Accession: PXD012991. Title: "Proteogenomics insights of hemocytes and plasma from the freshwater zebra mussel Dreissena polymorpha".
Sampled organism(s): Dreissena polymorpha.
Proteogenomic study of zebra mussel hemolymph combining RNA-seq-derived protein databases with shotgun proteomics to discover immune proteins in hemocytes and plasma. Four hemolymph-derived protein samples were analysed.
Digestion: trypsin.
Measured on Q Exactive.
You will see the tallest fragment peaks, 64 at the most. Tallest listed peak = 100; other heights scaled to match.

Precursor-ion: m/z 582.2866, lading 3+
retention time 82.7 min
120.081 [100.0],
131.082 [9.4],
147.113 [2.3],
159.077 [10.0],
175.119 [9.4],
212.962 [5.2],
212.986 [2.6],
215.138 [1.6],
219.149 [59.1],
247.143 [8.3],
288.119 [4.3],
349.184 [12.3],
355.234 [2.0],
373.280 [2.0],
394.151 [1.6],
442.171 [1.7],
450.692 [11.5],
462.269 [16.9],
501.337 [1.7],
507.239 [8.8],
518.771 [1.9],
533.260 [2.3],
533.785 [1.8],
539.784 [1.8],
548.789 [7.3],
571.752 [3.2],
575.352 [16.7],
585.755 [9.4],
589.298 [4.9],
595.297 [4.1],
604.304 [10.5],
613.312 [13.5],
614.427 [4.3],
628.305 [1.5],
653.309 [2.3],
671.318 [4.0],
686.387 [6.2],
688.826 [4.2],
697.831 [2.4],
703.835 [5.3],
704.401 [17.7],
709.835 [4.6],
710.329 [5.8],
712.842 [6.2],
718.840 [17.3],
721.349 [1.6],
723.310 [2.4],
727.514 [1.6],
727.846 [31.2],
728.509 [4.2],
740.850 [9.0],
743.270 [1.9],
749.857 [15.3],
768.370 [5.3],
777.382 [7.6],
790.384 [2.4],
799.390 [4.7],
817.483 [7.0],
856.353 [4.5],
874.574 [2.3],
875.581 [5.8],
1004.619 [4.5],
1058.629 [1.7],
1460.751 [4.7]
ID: FVGTDEGALIEILSSR, carrying a calcium ion in place of two protons (+37.947 Da) at an undetermined site
Match probability: 90%
Peak identities: 120.081 imm F, 131.082 int GT-CO, 159.077 int GT, 175.119 y(1), 219.149 a(2), 247.143 b(2), 349.184 y(3), 355.234 int GALI, 462.269 y(4), 575.352 y(5), 604.304 y(11)-H2O^2, 613.312 y(11)^2, 686.387 y(6)-H2O, 704.401 y(6), 712.842 y(13)-NH3^2, 721.349 y(13)^2, 740.850 y(14)-H2O^2, 749.857 y(14)^2, 790.384 y(15)-H2O^2, 799.390 y(15)^2, 817.483 y(7), 1058.629 y(10)